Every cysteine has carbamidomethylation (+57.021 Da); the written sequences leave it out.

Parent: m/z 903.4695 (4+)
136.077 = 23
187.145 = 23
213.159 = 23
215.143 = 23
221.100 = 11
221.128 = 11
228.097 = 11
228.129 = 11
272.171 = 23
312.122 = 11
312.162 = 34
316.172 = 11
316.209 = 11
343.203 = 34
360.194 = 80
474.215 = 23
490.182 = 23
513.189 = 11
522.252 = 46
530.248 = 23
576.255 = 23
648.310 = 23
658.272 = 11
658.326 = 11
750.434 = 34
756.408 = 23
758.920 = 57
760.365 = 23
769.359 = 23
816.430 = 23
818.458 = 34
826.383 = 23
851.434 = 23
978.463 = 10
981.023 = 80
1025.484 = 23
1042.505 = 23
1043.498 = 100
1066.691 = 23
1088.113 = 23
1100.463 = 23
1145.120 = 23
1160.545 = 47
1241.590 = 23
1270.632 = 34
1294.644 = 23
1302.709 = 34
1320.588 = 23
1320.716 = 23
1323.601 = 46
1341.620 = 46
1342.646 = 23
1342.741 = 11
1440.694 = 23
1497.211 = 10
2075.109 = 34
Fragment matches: imm(Y) at 136.077, b3-H2O at 228.097, int. EESK at 474.215, b5 at 490.182, y14-NH3 2+ at 750.434, y14 2+ at 758.920, b14-H2O 2+ at 760.365, b14 2+ at 769.359, y18 2+ at 981.023, y20 2+ at 1088.113, b11 at 1160.545, y12-H2O at 1302.709, y12 at 1320.716, b12 at 1323.601
Proposed peptide: SSADEESKNVIYLTIEVTDPVNTKLDLTSTSLK
Posterior probability: 0.90
Theoretical neutral mass: 3609.8513 Da | Mass error: -0.7 ppm | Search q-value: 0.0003

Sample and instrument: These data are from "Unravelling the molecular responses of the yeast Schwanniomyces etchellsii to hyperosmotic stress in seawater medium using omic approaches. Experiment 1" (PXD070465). The sample: organism: Schwanniomyces etchellsii; strain: CECT 11406; material: yeast cells. Proteins were cut into peptides with trypsin. Instrument for these spectra: TripleTOF 6600+.